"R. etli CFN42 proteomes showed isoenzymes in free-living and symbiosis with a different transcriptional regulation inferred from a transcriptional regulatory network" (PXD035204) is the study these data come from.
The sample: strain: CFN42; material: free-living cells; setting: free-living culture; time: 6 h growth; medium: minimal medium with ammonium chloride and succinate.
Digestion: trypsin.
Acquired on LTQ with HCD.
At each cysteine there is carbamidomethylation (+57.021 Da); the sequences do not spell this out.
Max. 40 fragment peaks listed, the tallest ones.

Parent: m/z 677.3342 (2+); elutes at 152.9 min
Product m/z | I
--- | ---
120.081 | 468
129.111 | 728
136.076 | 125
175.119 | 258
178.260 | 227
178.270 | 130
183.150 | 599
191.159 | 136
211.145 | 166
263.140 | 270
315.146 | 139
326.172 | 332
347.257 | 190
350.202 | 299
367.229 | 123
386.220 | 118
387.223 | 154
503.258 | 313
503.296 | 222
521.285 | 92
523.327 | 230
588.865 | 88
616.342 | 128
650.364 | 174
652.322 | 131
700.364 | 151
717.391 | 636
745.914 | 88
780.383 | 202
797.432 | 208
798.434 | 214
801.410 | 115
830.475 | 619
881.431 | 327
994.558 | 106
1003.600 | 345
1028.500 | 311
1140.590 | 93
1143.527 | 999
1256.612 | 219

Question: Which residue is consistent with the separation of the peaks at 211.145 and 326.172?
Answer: The peaks are 115.027 apart, matching aspartate (D) with residue mass 115.027.

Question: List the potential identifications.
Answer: PIDFTQMFAQR
Probability: 99%

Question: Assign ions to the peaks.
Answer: 175.119 [y(1)]; 521.285 [y(4)]; 652.322 [y(5)]; 780.383 [y(6)]; 881.431 [y(7)]; 1028.500 [y(8)]; 1143.527 [y(9)]; 1256.612 [y(10)]; 211.145 [b(2)]; 326.172 [b(3)]; 183.150 [a(2)]; 120.081 [immonium F]

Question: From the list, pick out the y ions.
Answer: y1, y4, y5, y6, y7, y8, y9 and y10.

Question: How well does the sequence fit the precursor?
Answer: Calculated m/z 677.3346 implies an error of -0.6 ppm.

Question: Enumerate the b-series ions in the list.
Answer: b2 and b3.

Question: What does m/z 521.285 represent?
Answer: At m/z 521.285 the ion is y(4), which denotes the last 4 residues (FAQR), charge 1+.